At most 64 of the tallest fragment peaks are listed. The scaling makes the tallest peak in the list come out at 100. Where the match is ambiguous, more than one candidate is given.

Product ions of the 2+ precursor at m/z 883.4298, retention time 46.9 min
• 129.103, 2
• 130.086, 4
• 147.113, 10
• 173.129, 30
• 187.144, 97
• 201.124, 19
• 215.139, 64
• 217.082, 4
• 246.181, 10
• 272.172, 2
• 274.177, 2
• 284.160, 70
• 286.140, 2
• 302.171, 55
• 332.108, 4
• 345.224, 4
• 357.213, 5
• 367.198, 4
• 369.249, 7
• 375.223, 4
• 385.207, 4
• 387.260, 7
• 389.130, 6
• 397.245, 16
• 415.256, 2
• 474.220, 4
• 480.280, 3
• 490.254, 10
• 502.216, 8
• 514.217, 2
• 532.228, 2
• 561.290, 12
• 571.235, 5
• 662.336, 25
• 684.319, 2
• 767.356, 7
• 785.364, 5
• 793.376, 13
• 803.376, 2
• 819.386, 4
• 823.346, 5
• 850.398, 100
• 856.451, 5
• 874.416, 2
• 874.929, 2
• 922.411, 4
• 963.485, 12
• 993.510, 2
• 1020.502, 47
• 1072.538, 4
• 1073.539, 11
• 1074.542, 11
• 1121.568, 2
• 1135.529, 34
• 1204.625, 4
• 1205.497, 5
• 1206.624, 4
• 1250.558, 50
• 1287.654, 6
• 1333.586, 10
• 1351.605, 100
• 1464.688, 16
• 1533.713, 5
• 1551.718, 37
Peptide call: TLSITDN(+0.98)GIGMTADEVK
Probability correct: 0.99
Cleavages seen: 15 of 16
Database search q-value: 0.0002
Protein: Heat shock protein (htpG, P74702)
Protein positions: 74-90
Peak assignments: 1351.605: y13; 850.398: y8; 187.144: a2; 284.160: b3-H2O; 215.139: b2; 302.171: b3; 1250.558: y12; 1020.502: y10; 1551.718: y15; 1135.529: y11; 173.129: int(LS-CO); 662.336: y6; 201.124: int(LS); 1464.688: y14; 397.245: b4-H2O; 793.376: y7; 963.485: y9; 561.290: y5; 147.113: y1; 490.254: y4; 246.181: y2; 1333.586: y13-H2O; 387.260: a4; 767.356: y15-H2O 2+; 389.130: int(TDN(+0.98)G); 1533.713: y15-H2O; 785.364: b8-H2O; 357.213: y3-H2O; 332.108: int(TDN(+0.98)); 217.082: int(TD); 130.086: y1-NH3; 375.223: y3; 415.256: b4; 274.177: a3; 129.103: y1-H2O; 803.376: b8; 286.140: int(N(+0.98)GI)

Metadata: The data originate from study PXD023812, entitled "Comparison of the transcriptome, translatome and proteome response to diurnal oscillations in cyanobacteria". The sample was sourced from Synechocystis sp. PCC 6803 substr. GT-I. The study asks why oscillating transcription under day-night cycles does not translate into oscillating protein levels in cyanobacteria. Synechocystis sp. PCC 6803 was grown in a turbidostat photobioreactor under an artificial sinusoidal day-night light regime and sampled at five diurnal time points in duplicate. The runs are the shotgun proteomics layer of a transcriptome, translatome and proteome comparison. Sample conditions: strain: PCC 6803 substrain GT-I; material: cells; medium: BG-11; setting: turbidostat photobioreactor, artificial day-night light regime, 7% CO2. Proteolysis: trypsin. Acquisition details: instrument Q Exactive HF, fragmentation HCD.